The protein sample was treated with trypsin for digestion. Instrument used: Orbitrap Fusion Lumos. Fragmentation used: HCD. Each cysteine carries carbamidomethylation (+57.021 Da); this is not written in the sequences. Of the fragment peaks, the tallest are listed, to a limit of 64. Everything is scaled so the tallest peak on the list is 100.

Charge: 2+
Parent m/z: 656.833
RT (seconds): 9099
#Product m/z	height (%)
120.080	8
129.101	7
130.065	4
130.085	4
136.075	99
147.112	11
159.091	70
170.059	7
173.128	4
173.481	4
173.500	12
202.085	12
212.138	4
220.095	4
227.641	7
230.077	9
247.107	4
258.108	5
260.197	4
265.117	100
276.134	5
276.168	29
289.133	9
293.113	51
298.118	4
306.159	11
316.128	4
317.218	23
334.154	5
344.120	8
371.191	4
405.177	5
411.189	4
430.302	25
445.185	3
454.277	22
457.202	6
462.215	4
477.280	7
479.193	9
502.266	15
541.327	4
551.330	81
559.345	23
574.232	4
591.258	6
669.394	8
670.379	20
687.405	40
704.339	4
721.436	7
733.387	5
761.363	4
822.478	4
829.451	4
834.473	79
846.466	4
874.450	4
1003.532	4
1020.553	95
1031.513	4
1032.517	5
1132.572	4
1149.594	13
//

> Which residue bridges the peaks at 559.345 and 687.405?
The observed gap, 128.060, agrees with the residue mass of glutamine (Q), 128.059.

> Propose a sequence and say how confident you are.
1. YEWFQELGLK [99%]

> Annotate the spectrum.
immonium F = 120.080, y1-H2O = 129.101, y1-NH3 = 130.085, immonium Y = 136.075, y1 = 147.112, immonium W = 159.091, internal QE = 258.108, y2 = 260.197, a2 = 265.117, internal FQ = 276.134, b2 = 293.113, internal EW-H2O = 298.118, internal WF-CO = 306.159, internal EW = 316.128, y3 = 317.218, internal WF = 334.154, internal QEL = 371.191, internal FQE = 405.177, y4 = 430.302, internal WFQ = 462.215, b3 = 479.193, y8-NH3++ = 502.266, y5 = 559.345, internal EWFQ = 591.258, y6-H2O = 669.394, y6-NH3 = 670.379, y6 = 687.405, y7 = 834.473, y8-NH3 = 1003.532, y8 = 1020.553, y9-NH3 = 1132.572, y9 = 1149.594

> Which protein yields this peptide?
Nitric oxide synthase, inducible (Nos2, P29477), residues 330 to 339.

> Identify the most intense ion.
m/z 265.117 is assigned as a2, that is, the first 2 residues (YE), charge 1+, minus CO.